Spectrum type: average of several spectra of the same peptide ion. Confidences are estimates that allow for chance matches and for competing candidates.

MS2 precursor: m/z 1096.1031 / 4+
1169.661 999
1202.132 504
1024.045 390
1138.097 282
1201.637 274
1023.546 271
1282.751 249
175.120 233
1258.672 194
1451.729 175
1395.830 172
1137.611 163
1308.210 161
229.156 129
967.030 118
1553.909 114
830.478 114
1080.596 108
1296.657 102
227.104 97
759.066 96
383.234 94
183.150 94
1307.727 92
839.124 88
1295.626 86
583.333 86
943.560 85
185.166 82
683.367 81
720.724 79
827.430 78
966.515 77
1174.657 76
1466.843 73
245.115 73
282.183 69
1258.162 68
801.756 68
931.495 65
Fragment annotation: {"y(1) +R": 175.120, "y(7)": 830.478, "y(8) +L": 943.560, "y(10) +PE": 1169.661, "y(11) +L": 1282.751, "y(12) +I": 1395.830, "y(13) +A": 1466.843, "y(14) +S": 1553.909, "b(11)": 1295.626, "b(13) +GV": 1451.729, "b(18)++": 966.515, "b(19)++ +N(deam)": 1024.045, "b(20)++ +I": 1080.596, "b(20)+++": 720.724, "b(21)++ +D": 1138.097, "b(21)+++": 759.066, "b(4)-H2O": 383.234, "internal PE": 227.104, "internal PIA": 282.183, "b(18)++ isotope": 967.030}
Peptide call: TSVLTRPDFYDGVKPIAAN(deam)IDQ(deam)IVIVSAILPELSLNIIDR (90%)
Calculated monoisotopic mass: 4380.3832 Da | Protein's organism: Escherichia coli

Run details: Sample species: Escherichia coli. Dissociation method: HCD.